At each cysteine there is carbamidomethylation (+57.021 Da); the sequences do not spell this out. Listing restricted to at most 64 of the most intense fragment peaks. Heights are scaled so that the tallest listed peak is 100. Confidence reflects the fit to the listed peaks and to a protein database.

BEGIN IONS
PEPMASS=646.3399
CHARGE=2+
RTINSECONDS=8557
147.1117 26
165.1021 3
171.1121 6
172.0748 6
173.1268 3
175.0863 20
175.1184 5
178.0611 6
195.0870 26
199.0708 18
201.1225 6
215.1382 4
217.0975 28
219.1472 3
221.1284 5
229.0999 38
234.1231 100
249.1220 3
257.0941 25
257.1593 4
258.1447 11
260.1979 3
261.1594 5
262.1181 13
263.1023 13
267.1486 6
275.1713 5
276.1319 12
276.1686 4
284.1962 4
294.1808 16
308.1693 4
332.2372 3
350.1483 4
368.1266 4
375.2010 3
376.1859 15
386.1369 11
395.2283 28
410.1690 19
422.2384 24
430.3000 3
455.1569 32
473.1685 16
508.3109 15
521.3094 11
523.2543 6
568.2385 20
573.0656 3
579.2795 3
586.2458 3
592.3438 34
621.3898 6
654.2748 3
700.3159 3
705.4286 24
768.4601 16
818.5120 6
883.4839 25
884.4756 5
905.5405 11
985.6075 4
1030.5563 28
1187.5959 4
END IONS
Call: NFFDFLLTFK
Posterior probability: 99%
Elemental formula: C66H90N12O15 | Calculated monoisotopic mass: 1290.6649 Da | Bonds covered: 8 of 9 | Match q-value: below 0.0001 | From protein: VPS35 endosomal protein-sorting factor-like (VPS35L, Q7Z3J2) | Residues: 357-366 | Organism: Homo sapiens | Measured neutral mass: 1290.665 Da | Residues the ladder does not order: N1-F2
Ions assigned: 147.11 y1, 294.18 y2, 395.23 y3, 508.31 y4, 621.39 y5, 768.46 y6, 883.48 y7, 1030.56 y8, 262.12 b2, 276.17 y2-H2O, 234.12 a2, 376.19 int. DFL, 410.17 int. FFD, 523.25 int. FDFL

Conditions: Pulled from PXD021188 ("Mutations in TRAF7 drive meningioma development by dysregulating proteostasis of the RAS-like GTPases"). Taxon: Homo sapiens. The study asks how loss of the E3 ubiquitin ligase TRAF7, mutated in meningioma, rewires the proteome of primary meningeal cells. These shotgun proteome runs likely compare TRAF7 knockdown (shTRAF7) with GFP control knockdown (shGFP), in triplicate. Conditions of this sample: material: primary meningeal cells; extract: tryptic digest, total proteome. Protease for the digest: trypsin. Instrument: Q Exactive HF.